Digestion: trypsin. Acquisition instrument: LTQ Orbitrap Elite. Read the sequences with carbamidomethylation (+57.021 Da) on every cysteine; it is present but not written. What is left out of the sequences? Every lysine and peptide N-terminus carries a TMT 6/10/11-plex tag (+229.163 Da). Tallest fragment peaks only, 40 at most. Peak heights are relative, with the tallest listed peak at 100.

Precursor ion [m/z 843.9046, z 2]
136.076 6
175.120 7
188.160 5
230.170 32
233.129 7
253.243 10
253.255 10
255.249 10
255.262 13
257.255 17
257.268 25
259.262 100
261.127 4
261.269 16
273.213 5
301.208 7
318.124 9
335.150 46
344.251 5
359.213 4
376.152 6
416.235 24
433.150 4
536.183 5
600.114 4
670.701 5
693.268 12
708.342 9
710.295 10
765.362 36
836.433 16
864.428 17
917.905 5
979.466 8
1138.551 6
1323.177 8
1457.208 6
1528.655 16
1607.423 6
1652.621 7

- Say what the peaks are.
  175.120 -> y1; 335.150 -> y2; 710.295 -> y5; 979.466 -> y8; 301.208 -> b1; 416.235 -> b2; 708.342 -> b4; 765.362 -> b5; 864.428 -> b6; 318.124 -> y2-17; 433.150 -> y3-17; 693.268 -> y5-17; 273.213 -> a1; 836.433 -> a6; 376.152 -> int PYD; 536.183 -> int PYDC; 136.076 -> immonium Y; 230.170 -> whole tag

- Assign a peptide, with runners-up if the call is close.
  ADYEGVIPYDCR
Chance of being right: 0.99

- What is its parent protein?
  ZP domain-containing protein (MGAL_10B092355B, A0A8B6GH00), residues 206 to 217.

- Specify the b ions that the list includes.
  b1, b2, b4, b5 and b6.

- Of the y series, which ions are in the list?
  y1, y2, y5 and y8.